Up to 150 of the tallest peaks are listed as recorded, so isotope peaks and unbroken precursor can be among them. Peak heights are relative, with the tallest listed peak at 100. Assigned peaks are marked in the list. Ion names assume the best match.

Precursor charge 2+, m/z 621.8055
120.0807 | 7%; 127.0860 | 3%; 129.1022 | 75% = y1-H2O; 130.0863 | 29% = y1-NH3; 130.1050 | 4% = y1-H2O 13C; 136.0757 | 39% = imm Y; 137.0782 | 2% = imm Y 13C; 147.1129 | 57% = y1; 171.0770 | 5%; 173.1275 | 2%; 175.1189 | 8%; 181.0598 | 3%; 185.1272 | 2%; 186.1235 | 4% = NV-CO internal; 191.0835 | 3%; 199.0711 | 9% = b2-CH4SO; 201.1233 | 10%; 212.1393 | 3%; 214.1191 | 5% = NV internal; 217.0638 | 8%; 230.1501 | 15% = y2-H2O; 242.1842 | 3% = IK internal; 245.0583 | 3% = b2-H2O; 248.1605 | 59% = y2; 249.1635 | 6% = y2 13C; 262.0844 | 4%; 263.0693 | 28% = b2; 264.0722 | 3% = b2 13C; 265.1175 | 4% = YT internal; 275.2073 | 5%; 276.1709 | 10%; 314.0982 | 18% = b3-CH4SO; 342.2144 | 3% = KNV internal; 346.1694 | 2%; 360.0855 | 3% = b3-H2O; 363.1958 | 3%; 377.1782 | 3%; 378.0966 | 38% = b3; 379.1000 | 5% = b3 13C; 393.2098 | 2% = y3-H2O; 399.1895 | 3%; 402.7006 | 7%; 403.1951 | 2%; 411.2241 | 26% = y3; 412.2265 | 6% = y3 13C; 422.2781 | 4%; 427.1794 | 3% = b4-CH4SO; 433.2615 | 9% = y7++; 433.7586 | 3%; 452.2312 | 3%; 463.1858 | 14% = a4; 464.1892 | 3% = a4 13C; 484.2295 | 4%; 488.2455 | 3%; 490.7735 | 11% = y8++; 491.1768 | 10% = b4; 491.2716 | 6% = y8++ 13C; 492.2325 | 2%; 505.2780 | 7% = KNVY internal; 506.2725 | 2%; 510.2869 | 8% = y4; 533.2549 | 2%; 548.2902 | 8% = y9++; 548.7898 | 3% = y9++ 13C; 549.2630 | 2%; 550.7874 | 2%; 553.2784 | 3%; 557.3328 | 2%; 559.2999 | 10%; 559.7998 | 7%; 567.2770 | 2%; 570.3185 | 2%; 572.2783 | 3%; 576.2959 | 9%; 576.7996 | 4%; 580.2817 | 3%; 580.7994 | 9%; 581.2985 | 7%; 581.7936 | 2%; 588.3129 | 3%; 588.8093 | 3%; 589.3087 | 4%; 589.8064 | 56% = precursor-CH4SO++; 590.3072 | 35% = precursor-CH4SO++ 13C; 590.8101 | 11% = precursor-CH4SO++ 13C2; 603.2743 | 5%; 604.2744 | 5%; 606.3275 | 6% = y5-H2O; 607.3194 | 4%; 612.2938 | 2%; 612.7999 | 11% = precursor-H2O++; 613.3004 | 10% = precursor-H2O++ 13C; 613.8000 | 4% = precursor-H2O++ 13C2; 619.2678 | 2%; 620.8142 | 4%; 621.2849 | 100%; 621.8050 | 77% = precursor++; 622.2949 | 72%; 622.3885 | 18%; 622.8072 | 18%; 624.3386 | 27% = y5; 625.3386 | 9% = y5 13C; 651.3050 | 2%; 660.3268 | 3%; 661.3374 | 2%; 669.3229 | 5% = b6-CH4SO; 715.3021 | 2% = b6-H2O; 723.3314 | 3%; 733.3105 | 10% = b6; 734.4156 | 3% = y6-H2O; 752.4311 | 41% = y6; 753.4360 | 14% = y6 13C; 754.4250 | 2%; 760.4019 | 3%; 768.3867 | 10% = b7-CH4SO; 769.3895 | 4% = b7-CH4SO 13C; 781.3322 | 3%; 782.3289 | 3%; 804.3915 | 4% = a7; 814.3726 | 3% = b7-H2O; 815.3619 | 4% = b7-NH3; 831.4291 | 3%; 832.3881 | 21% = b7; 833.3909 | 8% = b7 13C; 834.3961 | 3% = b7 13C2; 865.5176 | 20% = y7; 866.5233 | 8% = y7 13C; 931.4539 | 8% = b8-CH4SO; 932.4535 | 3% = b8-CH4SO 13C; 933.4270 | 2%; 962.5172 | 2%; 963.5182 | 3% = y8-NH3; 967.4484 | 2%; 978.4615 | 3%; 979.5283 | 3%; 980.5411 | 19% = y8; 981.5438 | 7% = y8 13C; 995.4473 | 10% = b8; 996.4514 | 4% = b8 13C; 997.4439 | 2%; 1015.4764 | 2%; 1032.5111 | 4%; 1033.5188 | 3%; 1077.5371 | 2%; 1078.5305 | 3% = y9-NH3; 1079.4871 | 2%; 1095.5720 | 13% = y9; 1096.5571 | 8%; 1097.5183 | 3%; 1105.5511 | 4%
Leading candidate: M[+15.9949]DDIKNVYTK
Estimated probability: 99%
Close rivals: none close
Formula: C53H87N13O19S | Calculated monoisotopic mass: 1241.5962 Da | Share of listed intensity explained: 67% | Cleavages seen: 9 of 9 | Termini: one end was not made by the enzyme

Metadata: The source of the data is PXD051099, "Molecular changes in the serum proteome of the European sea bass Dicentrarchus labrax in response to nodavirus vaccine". The sample material stems from Dicentrarchus labrax. Experimental condition: material: blood serum. The proteins underwent trypsin digestion. What were the spectra measured on? Orbitrap Exploris 480.